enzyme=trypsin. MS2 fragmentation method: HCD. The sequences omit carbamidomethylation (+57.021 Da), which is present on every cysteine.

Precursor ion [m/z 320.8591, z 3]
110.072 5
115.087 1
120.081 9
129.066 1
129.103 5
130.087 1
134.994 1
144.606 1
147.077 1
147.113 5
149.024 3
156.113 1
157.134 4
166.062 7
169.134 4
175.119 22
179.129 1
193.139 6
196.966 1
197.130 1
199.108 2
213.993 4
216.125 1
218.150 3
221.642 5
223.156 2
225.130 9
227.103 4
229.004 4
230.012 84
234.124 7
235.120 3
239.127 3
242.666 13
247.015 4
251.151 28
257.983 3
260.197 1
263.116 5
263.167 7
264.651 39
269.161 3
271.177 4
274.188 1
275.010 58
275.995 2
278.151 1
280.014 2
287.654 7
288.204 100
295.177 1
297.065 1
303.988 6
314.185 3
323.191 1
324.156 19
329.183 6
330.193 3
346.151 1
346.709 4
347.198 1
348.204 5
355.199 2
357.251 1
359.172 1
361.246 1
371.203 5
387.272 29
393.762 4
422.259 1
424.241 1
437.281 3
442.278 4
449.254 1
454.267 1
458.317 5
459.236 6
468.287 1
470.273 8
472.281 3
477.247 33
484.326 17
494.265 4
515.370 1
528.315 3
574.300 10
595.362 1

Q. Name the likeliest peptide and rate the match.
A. IHPEPVIR, probability 99%

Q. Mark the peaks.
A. 175.119 = y1 | 288.204 = y2 | 144.606 = y2 2+ | 387.272 = y3 | 484.326 = y4 | 242.666 = y4 2+ | 424.241 = y7 2+ | 251.151 = b2 | 348.204 = b3 | 477.247 = b4 | 239.127 = b4 2+ | 574.300 = b5 | 287.654 = b5 2+ | 271.177 = y2-NH3 | 595.362 = y5-H2O | 346.709 = y6-H2O 2+ | 347.198 = y6-NH3 2+ | 330.193 = b3-H2O | 459.236 = b4-H2O | 223.156 = a2 | 449.254 = a4 | 169.134 = int(PV-CO) | 197.130 = int(PV) | 199.108 = int(PE-CO) | 227.103 = int(PE) | 235.120 = int(HP) | 324.156 = int(PEP) | 110.072 = imm. H

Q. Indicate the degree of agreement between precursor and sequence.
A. The calculated value is m/z 320.8590, and the resulting error is +0.2 ppm.